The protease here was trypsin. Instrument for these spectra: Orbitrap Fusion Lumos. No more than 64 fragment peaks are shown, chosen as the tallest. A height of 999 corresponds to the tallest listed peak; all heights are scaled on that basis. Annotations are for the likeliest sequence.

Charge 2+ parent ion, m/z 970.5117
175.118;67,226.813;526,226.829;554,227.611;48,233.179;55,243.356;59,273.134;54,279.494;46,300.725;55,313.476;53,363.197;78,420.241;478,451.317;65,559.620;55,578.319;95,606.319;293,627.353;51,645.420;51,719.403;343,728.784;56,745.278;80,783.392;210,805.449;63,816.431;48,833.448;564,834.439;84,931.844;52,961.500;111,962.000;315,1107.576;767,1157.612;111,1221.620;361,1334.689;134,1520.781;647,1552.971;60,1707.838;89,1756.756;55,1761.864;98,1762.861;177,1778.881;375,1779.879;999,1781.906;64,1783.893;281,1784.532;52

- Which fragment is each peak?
  y1 at 175.12, y3 at 363.20, y7 at 783.39, y10 at 1107.58, y11 at 1221.62, y13 at 1520.78, b1 at 420.24, b2 at 606.32, b3 at 719.40, b4 at 833.45, a2 at 578.32, a4 at 805.45, precursor-H2O^2+ at 961.50, precursor-NH3^2+ at 962.00

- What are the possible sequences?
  {"(tmtpro)-DWLNPNLGYVTTSR": 0.99}

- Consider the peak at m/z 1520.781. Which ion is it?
  Ion: y13. m/z: 1520.781. Corresponds to the last 13 residues (WLNPNLGYVTTSR), charge 1+.

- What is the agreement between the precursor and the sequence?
  Taking 970.5135 as the calculated m/z, the error equals -1.8 ppm.

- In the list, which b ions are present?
  b1, b2, b3 and b4.